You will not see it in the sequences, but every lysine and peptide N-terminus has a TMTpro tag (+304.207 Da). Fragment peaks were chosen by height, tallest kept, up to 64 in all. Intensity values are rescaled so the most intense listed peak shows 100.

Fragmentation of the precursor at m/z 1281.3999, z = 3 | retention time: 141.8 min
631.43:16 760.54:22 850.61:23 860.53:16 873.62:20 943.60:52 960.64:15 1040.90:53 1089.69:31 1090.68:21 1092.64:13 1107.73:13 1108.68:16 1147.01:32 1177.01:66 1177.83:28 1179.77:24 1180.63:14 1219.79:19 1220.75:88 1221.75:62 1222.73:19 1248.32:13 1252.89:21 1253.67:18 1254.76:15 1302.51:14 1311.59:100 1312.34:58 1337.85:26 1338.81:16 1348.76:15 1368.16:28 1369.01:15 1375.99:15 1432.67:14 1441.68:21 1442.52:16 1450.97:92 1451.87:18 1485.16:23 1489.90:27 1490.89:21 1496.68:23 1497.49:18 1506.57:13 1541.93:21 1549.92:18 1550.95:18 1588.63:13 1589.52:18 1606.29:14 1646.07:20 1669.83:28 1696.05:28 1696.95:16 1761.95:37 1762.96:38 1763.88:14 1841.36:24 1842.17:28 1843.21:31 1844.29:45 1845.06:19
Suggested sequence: unidentified

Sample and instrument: The sample was sourced from Homo sapiens. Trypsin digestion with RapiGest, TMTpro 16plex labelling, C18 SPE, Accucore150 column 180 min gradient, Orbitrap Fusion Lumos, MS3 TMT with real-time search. The sample: strain: HEK293T; material: cultured cells; extract: AHA-labelled newly synthesized proteins, streptavidin enrichment. The proteins underwent trypsin digestion. Fragmentation by CID; spectra measured on Orbitrap Fusion Lumos. Fragment masses are of low resolution, good to about 0.5 m/z.